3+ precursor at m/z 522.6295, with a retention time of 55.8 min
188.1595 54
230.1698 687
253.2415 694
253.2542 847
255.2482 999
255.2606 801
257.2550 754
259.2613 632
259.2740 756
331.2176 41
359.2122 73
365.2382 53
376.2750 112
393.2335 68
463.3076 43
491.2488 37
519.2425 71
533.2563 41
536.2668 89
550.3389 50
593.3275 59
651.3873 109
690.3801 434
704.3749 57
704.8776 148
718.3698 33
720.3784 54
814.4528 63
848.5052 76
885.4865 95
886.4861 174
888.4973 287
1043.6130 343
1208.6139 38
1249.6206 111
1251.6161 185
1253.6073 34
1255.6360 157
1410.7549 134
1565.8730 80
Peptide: [TMT6plex]-EC[Carbamidomethyl]K[TMT6plex]PGC[Carbamidomethyl]K[TMT6plex]
Confidence: fairly confident
Elemental formula: C58[13C]12H119N14[15N]3O18S2; Theoretical neutral mass: 1564.8674 Da; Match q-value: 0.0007; Taxon: Mytilus galloprovincialis; Measured neutral mass: 1564.867 Da; Order not fixed by the main ion series: G5-C6
Peak identities: y(1) +K[TMT6plex] 376.28 | y(3) +GC[Carbamidomethyl] 593.33 | y(4) +P 690.38 | b(1) +[TMT6plex]-E 359.21 | b(2) +C[Carbamidomethyl] 519.24 | a(1) 331.22 | a(2) 491.25 | a(3) 848.51 | p 1565.87 | cleaved tag 230.17

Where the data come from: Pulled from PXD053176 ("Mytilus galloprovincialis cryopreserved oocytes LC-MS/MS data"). The material is from Mytilus galloprovincialis. Conditions of this sample: material: oocytes; multiplexed conditions: seawater control, DMSO 1.5 M, ethylene glycol 1.5 M, each cryoprotectant with flash freezing or monitored slow freezing; fraction: 5. enzyme=trypsin. The spectra were recorded on LTQ Orbitrap Elite.